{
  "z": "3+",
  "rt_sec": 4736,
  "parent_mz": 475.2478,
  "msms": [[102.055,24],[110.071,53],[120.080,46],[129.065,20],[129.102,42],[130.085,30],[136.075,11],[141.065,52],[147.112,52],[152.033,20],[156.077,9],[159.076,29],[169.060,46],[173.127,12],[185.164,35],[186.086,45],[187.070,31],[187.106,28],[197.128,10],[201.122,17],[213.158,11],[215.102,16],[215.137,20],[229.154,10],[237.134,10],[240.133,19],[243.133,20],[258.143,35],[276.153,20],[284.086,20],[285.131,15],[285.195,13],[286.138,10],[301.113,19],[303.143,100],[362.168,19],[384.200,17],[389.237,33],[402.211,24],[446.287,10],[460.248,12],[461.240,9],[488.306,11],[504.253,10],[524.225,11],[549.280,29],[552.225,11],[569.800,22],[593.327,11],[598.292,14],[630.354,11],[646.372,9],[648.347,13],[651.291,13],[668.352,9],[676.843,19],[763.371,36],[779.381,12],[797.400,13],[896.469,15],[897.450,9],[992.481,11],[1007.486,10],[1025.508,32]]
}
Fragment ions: 102.06 is immonium E, 129.10 is y1-H2O, 130.09 is y1-NH3, 147.11 is y1, 159.08 is a2, 169.06 is b2-H2O, 187.07 is b2, 258.14 is a3, 276.15 is y2, 286.14 is b3, 389.24 is y3, 488.31 is y4, 504.25 is y9-H2O 2+, 569.80 is y10 2+, 646.37 is y6, 676.84 is y12 2+, 779.38 is y7-H2O, 797.40 is y7, 896.47 is y8, 1007.49 is y9-H2O, 1025.51 is y9
Putative IDs: {"ADVIEVEGTVLEK with a sodium ion in place of a proton (+21.982 Da) (unlocalised)": "fairly confident, 90%"}

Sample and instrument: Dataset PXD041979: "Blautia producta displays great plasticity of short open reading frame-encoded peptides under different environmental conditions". The sample material stems from Blautia producta ATCC 27340 = DSM 2950. Experimental condition: strain: DSM 2950; genome: CP039126; material: cells; time: exponential phase; medium: YCFA; extract: low-molecular-weight fraction, basic depletion (ACN/TEAB). The protein sample was treated with trypsin for digestion. Tandem mass spectra were obtained by HCD.